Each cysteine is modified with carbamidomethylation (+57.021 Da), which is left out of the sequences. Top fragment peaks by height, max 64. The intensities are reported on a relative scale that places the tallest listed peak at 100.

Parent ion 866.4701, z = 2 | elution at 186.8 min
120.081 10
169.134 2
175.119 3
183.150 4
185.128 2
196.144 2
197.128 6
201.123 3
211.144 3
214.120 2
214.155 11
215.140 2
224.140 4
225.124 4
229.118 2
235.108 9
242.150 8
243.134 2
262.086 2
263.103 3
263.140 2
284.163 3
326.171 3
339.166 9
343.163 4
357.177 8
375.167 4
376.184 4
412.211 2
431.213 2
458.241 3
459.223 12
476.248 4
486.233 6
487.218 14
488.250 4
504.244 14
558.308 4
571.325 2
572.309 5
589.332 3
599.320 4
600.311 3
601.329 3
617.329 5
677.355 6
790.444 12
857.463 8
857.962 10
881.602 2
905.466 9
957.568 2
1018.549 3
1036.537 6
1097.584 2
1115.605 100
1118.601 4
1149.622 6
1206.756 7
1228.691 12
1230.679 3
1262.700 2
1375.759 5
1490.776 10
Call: QLN[+0.9840]FIPIDLGSLSSAR [highly likely]
Chemical formula: C77H126N20O25; Precursor mass error: +3.1 ppm; Cleavages seen: 9 of 15; Protein: Metalloreductase STEAP2 (STEAP2, Q8NFT2)
Ions assigned: 120.081 (immonium F); 175.119 (y1); 183.150 (IP-CO internal); 201.123 (SL internal); 211.144 (IP internal); 214.155 (a2); 224.140 (b2-H2O); 225.124 (b2-NH3); 229.118 (LN[+0.9840] internal); 235.108 (N[+0.9840]F-CO internal); 242.150 (b2); 263.103 (N[+0.9840]F internal); 326.171 (PID internal); 339.166 (b3-H2O); 357.177 (b3); 376.184 (LN[+0.9840]F internal); 476.248 (a4); 486.233 (b4-H2O); 487.218 (b4-NH3); 504.244 (b4); 558.308 (y11^2); 589.332 (a5); 599.320 (b5-H2O); 617.329 (b5); 677.355 (y7); 790.444 (y8); 857.463 (precursor-H2O^2); 857.962 (precursor-NH3^2); 905.466 (y9); 1018.549 (y10); 1097.584 (y11-H2O); 1115.605 (y11); 1228.691 (y12); 1375.759 (y13); 1490.776 (y14)

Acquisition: Taxon: Homo sapiens. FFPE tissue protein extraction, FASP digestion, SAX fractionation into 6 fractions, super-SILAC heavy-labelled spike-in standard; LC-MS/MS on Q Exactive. Recorded for this sample: material: prostate tissue, FFPE radical prostatectomy; extract: whole cell protein extract, FASP digest; method: super-SILAC spike-in, SAX fractionation, Q Exactive. The proteins were cleaved with trypsin. Ions fragmented via HCD.